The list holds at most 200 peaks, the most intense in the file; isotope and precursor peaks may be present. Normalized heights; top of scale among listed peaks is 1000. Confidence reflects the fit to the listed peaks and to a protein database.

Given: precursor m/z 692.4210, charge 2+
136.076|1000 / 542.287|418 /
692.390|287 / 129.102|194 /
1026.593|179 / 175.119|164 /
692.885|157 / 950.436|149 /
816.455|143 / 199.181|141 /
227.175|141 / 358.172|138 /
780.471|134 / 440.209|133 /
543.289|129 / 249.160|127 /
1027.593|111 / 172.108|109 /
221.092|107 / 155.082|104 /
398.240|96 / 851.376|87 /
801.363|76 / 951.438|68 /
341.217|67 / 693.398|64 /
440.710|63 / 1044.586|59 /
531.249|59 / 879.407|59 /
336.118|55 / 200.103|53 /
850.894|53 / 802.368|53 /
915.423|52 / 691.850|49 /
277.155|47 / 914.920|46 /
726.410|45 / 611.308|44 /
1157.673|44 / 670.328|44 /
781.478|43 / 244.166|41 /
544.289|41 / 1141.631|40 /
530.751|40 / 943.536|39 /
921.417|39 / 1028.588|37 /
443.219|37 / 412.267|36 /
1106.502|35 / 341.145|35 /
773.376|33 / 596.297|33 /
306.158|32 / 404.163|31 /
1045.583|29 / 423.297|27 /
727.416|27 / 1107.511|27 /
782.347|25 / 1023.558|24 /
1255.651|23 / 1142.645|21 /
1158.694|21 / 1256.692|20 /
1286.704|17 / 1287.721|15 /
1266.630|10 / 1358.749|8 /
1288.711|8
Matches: {"LIITYPATVHKK": "90%"}
Error: -0.8 ppm | Bond coverage: 5 of 11 | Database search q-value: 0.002 | Residues whose order the peaks leave open: P6-V9, H10-K12
Fragment annotation: 129.102 is y1-H2O, 136.076 is imm. Y, 199.181 is a2, 227.175 is b2, 412.267 is y3, 423.297 is b4-H2O, 780.471 is y7, 781.478 is y7 isotope, 943.536 is y8, 1044.586 is y9, 1045.583 is y9 isotope, 1157.673 is y10
Another precursor seems to contribute: NQRPSSMVSETSTAGTTSTLEAKPGPK (4+, m/z 691.35): 244.166 is y2, 398.240 is y4, 670.328 is b6, 726.410 is y7, 801.363 is b7, 1286.704 is y13

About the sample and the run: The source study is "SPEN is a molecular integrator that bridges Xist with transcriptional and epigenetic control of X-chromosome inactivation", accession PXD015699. This sample is of Mus musculus origin. The sample: material: nuclear extract; extract: GFP-trap immunoprecipitate. Proteins were digested with trypsin. Fragmentation by HCD; spectra measured on Q Exactive HF-X.